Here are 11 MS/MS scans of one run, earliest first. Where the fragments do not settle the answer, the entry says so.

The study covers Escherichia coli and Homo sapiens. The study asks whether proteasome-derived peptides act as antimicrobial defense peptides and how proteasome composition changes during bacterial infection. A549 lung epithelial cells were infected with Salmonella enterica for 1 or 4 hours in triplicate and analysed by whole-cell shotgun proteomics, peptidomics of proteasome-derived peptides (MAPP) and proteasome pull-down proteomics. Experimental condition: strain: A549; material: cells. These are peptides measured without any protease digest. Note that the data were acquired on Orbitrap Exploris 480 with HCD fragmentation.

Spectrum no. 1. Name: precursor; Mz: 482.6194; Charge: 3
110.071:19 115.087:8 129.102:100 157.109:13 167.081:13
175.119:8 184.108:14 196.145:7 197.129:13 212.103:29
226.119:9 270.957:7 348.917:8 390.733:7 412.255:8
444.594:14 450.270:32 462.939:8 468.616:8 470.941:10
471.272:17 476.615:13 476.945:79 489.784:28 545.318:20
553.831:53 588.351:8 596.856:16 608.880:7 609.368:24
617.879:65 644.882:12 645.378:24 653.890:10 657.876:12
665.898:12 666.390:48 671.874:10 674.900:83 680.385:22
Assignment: PNKKGTRLGRYR
ID confidence: 0.90
Alternatives: none found
Ions assigned: y1+ (175.119) | y8++ (489.784) | y9++ (553.831) | y10++ (617.879) | y10+++ (412.255) | y11++ (674.900) | y11+++ (450.270) | b2+ (212.103) | y1-H2O+ (157.109) | y9-NH3++ (545.318) | y10-NH3++ (609.368) | y11-H2O++ (665.898) | y11-NH3++ (666.390) | a2+ (184.108) | precursor-H2O+++ (476.615) | precursor-NH3+++ (476.945)

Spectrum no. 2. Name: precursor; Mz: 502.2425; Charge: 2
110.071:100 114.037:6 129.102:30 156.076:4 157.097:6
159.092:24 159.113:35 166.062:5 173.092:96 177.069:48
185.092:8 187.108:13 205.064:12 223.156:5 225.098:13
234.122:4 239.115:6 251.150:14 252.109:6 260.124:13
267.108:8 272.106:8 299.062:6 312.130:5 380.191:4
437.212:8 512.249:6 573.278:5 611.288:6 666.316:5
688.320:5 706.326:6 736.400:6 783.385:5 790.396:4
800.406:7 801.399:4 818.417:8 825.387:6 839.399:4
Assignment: no confident match

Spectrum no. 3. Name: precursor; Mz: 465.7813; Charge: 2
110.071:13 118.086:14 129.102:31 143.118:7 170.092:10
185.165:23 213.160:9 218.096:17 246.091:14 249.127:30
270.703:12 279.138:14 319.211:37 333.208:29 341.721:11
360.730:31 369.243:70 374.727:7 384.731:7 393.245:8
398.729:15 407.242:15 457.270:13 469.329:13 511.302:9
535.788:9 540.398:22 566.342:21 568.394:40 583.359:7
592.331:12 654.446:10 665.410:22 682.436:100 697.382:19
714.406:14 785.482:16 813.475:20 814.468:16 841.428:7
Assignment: RKLAVNMV
ID confidence: 0.65
Alternatives: something unlisted - 0.35
Ions assigned: y1+ (118.086) | y2+ (249.127) | b4+ (469.329) | b5+ (568.394) | b6+ (682.436) | b6++ (341.721) | b7+ (813.475) | b7++ (407.242) | b6-NH3+ (665.410) | b6-NH3++ (333.208) | b7-NH3++ (398.729) | a5+ (540.398) | a7+ (785.482) | precursor-NH3++ (457.270) | NM-CO internal (218.096) | NM internal (246.091)

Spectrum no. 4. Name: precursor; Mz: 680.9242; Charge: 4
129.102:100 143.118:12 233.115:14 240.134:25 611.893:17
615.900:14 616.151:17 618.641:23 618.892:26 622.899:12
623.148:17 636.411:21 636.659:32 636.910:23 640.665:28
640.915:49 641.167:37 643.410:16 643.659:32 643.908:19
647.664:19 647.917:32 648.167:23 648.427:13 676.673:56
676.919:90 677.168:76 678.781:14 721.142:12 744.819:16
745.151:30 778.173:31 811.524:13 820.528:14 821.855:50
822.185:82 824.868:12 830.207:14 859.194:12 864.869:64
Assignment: KEMVSKLKKPRRIILLVKAGQAVD
ID confidence: 0.90
Alternatives: none found
Ions assigned: y2+ (233.115) | y20+++ (745.151) | y21+++ (778.173) | y22+++ (821.855) | y23+++ (864.869) | b18+++ (721.142) | b19+++ (744.819) | b22+++ (830.207) | b2-H2O+ (240.134) | precursor-NH3++++ (676.673) | precursor-NH3++++ iso1 (676.919) | precursor-NH3++++ iso2 (677.168) | y22+++ iso1 (822.185)

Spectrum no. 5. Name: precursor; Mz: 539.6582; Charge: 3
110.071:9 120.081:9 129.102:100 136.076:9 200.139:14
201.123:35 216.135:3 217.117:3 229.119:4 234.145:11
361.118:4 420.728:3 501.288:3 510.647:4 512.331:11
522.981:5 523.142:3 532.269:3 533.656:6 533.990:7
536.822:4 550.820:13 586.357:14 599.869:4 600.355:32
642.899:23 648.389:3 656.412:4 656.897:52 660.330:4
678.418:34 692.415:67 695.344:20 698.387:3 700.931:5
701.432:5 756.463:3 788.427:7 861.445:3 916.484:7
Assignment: RYQLQRGVVVLAKS
ID confidence: 0.90
Alternatives: none found
Ions assigned: y2+ (234.145) | b8++ (501.288) | b9++ (550.820) | b10++ (600.355) | b11++ (656.897) | b12++ (692.415) | b13++ (756.463) | y2-H2O+ (216.135) | y2-NH3+ (217.117) | y4-NH3++ (201.123) | b11-NH3++ (648.389) | precursor-H2O+++ (533.656) | AK internal (200.139) | immonium Y (136.076) | precursor-H2O+++ iso1 (533.990)

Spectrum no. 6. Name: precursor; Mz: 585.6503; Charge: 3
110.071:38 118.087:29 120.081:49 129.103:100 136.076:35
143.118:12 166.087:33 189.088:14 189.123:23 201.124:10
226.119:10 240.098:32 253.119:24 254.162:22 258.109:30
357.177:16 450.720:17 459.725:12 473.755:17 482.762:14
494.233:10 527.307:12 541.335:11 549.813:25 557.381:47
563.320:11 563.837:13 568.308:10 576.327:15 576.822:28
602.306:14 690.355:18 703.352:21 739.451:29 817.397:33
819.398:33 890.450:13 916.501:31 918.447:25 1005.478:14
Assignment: unknown

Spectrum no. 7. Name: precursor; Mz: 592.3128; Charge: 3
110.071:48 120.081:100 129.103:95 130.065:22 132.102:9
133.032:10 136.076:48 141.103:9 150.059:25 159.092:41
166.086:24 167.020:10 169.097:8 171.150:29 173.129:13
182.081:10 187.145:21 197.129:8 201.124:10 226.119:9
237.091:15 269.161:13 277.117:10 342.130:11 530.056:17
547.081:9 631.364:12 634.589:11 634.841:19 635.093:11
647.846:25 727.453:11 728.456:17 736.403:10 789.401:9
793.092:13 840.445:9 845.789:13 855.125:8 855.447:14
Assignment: no reliable match

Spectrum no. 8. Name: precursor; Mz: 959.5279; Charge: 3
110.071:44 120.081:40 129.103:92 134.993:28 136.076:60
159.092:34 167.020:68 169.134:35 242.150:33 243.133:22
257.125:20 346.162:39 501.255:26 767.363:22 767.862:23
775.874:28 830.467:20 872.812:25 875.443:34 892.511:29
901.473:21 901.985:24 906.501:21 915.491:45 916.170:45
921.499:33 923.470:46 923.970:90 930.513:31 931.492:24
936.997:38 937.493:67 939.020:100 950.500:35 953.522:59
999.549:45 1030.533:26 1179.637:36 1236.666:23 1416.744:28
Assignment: unknown

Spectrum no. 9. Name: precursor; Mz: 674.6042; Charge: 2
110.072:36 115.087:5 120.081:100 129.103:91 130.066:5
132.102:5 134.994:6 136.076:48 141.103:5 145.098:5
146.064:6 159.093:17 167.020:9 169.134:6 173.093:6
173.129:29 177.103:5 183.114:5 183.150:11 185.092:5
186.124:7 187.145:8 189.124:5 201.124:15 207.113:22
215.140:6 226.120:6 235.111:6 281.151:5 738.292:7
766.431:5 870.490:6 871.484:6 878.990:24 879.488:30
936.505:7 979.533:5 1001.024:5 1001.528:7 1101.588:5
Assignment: unknown

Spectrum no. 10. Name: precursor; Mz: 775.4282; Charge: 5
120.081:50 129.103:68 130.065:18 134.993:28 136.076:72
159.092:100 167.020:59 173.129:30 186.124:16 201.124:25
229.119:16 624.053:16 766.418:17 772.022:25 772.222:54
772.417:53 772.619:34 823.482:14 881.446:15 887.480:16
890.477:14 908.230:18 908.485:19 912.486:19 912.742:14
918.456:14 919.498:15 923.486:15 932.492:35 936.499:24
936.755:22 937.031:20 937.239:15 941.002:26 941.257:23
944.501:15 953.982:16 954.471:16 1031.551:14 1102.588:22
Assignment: no reliable match

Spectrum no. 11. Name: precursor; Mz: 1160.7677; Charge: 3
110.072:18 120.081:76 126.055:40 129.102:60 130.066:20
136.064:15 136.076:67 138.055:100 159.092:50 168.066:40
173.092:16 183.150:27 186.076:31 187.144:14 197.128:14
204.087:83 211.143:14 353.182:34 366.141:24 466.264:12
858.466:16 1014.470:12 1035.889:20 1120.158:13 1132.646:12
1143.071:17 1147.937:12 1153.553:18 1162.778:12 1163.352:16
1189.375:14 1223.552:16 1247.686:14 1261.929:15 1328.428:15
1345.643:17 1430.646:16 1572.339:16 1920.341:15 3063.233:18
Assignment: no confident match